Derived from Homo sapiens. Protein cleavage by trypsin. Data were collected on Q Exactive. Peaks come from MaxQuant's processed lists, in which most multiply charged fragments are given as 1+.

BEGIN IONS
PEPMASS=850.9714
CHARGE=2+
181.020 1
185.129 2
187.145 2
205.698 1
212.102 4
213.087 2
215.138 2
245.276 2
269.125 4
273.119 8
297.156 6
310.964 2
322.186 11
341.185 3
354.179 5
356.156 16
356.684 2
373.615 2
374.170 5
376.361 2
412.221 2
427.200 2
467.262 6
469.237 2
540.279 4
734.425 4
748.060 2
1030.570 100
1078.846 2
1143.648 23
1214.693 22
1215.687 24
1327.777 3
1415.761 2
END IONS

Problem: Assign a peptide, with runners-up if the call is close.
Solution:
1. SGQTIALPAQGLIEFR (confident, 99%)

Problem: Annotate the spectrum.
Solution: y2 = 322.186 | y6 = 734.425 | y8 2+ = 467.262 | y9 = 1030.570 | y10 = 1143.648 | y11 = 1214.693 | y12 = 1327.777 | b3 = 273.119 | b4 = 374.170 | b4-H2O = 356.156 | b5-H2O = 469.237 | b6-H2O = 540.279 | internal IA = 185.129 | internal TI-CO = 187.145 | internal TI = 215.138 | internal PAQ = 297.156 | internal PAQG = 354.179 | y11 isotope = 1215.687